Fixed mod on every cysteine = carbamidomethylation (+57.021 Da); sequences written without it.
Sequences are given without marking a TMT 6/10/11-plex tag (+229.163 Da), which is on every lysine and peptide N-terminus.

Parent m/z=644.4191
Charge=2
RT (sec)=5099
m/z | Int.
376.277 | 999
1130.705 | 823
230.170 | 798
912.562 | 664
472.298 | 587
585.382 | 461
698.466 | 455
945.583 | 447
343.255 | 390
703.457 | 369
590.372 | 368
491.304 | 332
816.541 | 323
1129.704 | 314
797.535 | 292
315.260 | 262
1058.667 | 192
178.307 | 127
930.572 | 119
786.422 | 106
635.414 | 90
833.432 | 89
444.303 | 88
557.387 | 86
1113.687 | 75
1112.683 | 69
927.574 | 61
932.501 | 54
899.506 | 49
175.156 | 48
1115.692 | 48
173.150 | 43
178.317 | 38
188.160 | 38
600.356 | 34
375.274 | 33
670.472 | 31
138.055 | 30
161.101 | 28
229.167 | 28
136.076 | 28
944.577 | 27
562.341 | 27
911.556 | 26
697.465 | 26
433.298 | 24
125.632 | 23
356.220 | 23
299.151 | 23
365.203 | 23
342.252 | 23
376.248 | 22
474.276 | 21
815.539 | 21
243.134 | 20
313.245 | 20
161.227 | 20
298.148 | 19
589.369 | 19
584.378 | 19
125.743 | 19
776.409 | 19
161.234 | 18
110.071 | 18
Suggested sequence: LELLVDK 0.65; or IELLVDK 0.35
Precursor neutral mass: 1286.824 Da
Identified fragments under the best match: 230.170 is whole tag; 243.134 is EL internal; 315.260 is a1+; 343.255 is b1+; 356.220 is ELL internal; 376.277 is y1+; 444.303 is a2+; 472.298 is b2+; 474.276 is y2-NH3+; 491.304 is y2+; 557.387 is a3+; 585.382 is b3+; 590.372 is y3+; 635.414 is prec-H2O++; 670.472 is a4+; 698.466 is b4+; 703.457 is y4+; 797.535 is b5+; 816.541 is y5+; 912.562 is b6+; 927.574 is y6-H2O+; 945.583 is y6+

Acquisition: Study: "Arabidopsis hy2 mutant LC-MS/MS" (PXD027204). Sample species: Arabidopsis thaliana. Digest: trypsin. Instrument: Orbitrap Fusion Lumos, HCD.